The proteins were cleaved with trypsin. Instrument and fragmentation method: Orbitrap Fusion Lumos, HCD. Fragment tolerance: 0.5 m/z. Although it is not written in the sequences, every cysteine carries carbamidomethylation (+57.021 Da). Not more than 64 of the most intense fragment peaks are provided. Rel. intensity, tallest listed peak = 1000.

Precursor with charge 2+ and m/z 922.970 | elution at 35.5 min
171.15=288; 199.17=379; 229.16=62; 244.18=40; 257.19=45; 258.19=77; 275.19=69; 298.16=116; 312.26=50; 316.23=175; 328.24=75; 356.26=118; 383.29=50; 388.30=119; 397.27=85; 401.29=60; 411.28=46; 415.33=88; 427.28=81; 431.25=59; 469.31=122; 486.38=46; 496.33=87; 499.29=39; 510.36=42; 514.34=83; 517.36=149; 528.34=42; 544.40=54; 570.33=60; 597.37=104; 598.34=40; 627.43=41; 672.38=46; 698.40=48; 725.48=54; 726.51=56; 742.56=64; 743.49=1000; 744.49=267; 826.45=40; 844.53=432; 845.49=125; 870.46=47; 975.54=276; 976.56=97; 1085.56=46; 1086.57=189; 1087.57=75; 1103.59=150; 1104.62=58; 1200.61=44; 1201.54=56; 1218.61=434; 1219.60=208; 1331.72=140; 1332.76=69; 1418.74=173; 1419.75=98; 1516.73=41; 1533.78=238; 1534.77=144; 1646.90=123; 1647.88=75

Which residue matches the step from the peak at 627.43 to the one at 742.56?
The spacing of 115.13 matches aspartate (D), whose residue mass is 115.03.

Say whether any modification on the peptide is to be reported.
Modifications to report: none.

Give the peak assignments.
y2 at 275.19, y3 at 388.30, y4 at 517.36, y6 at 743.49, y7 at 844.53, y8 at 975.54, y9 at 1103.59, y10 at 1218.61, y11 at 1331.72, y12 at 1418.74, y13 at 1533.78, y14 at 1646.90, b2 at 199.17, b3 at 312.26, b4 at 427.28, b5 at 514.34, b6 at 627.43, b7 at 742.56, b8 at 870.46, y2-H2O at 257.19, y2-NH3 at 258.19, y4-H2O at 499.29, y6-H2O at 725.48, y6-NH3 at 726.51, y7-H2O at 826.45, y9-NH3 at 1086.57, y10-H2O at 1200.61, y10-NH3 at 1201.54, y13-NH3 at 1516.73, b5-H2O at 496.33, a2 at 171.15, a5 at 486.38, y6 isotope at 744.49, y7 isotope at 845.49, y8 isotope at 976.56, y9-NH3 isotope at 1087.57, y9 isotope at 1104.62, y10 isotope at 1219.60, y11 isotope at 1332.76, y12 isotope at 1419.75, y13 isotope at 1534.77, y14 isotope at 1647.88

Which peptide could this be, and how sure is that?
VVIDSLDQMTPEELQK (secure)

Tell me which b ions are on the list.
b2, b3, b4, b5, b6, b7 and b8.

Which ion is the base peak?
The ion at m/z 743.49 is y6, corresponding to the last 6 residues (PEELQK), charge 1+.

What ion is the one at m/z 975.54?
What appears at m/z 975.54 is y8, namely the last 8 residues (MTPEELQK), charge 1+.